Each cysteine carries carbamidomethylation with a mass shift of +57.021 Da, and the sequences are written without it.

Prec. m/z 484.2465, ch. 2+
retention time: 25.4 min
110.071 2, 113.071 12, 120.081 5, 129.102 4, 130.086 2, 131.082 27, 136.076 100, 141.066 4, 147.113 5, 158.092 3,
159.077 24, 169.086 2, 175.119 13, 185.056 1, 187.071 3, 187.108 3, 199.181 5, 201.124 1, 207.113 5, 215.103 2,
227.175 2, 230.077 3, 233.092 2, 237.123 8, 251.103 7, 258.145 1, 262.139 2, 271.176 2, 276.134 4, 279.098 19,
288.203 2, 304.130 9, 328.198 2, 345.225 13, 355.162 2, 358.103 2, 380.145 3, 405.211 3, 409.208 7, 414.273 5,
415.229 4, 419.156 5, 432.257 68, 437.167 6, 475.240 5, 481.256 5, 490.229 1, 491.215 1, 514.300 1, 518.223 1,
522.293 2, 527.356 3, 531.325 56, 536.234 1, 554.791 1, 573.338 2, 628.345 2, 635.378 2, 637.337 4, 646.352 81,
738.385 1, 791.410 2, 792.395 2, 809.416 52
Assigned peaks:
* 131.082 = a2
* 136.076 = immonium Y
* 141.066 = b2-H2O
* 158.092 = y1-NH3
* 159.077 = b2
* 175.119 = y1
* 187.108 = internal VS
* 215.103 = internal DV
* 251.103 = internal YD-CO
* 258.145 = internal SGL
* 271.176 = y2-NH3
* 279.098 = internal YD
* 288.203 = y2
* 304.130 = b3-H2O
* 328.198 = y3-NH3
* 345.225 = y3
* 380.145 = internal TYD
* 405.211 = y7²⁺
* 415.229 = y4-NH3
* 419.156 = b4-H2O
* 432.257 = y4
* 437.167 = b4
* 475.240 = precursor-H2O²⁺
* 514.300 = y5-NH3
* 518.223 = b5-H2O
* 531.325 = y5
* 536.234 = b5
* 628.345 = y6-H2O
* 646.352 = y6
* 791.410 = y7-H2O
* 792.395 = y7-NH3
* 809.416 = y7
Candidates, best first:
* GTYDVSGLR: 99%
Modifications: none | Cleavages seen: 7 of 8 | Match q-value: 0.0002 | Precursor neutral mass: 966.478 Da | Order not shown by the fragments: G1-T2

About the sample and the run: Proteins were subjected to digestion with trypsin. For these measurements the instrument was Orbitrap Exploris 480 and fragmentation was done by HCD.